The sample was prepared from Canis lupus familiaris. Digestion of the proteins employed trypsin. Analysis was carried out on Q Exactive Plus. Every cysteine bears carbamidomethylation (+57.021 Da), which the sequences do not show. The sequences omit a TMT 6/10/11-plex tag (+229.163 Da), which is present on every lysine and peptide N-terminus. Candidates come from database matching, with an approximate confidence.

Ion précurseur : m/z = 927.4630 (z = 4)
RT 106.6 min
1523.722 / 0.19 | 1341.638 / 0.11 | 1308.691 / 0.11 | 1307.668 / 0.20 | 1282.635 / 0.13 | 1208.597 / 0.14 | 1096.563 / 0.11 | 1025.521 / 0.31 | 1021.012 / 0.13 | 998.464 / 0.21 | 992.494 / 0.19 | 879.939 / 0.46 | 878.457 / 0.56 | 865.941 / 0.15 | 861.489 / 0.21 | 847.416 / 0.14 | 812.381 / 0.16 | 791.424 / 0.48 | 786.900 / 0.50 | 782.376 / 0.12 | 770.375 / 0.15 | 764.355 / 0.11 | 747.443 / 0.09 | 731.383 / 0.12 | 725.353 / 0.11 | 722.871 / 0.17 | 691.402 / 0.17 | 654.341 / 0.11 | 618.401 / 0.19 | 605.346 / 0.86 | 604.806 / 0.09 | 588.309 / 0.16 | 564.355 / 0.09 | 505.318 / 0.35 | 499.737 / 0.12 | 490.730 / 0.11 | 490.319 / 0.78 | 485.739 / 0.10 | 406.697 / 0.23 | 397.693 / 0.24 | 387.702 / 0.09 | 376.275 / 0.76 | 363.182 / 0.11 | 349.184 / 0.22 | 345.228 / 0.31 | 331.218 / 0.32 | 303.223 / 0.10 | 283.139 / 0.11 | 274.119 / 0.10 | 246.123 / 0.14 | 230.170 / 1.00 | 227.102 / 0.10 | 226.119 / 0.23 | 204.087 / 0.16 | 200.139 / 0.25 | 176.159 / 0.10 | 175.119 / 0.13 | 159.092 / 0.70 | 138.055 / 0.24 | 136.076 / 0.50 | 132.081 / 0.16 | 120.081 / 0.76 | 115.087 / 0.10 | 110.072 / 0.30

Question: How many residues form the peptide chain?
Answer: Length: 28 residues.

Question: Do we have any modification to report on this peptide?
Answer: No modification to report.

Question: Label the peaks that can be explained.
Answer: imm. H at 110.072 | imm. F at 120.081 | imm. W at 159.092 | internal PQ at 226.119 | intact tag at 230.170 | internal SW-CO at 246.123 | internal SW at 274.119 | internal PQG at 283.139 | b4++ at 363.182 | y1 at 376.275 | y4-NH3++ at 387.702 | b5-H2O++ at 397.693 | b5++ at 406.697 | y2 at 490.319 | b6-H2O++ at 490.730 | b6++ at 499.737 | b8++ at 604.806 | y3 at 605.346 | b9++ at 654.341 | b10++ at 722.871 | b4 at 725.353 | b11++ at 786.900 | y4 at 791.424 | b5 at 812.381 | b20+++ at 847.416 | y5 at 878.457 | b12++ at 879.939 | b14++ at 992.494 | b6 at 998.464 | b15++ at 1021.012 | y6 at 1025.521 | y7 at 1096.563 | b8 at 1208.597 | y9 at 1282.635 | b9 at 1307.668

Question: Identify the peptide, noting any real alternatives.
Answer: DGWHSWPIVHQWPQGPSTVDAAFSWDNK
Confidence in the match: 99%
Also possible: n/a

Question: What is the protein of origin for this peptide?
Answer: Hemopexin (HPX, A0A8C0T7L3), residues 286 to 313; number of other genes with the same peptide: 1.

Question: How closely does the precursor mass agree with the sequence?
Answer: Theoretical m/z = 927.4613, thus error = +1.9 ppm.

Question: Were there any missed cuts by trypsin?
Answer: No.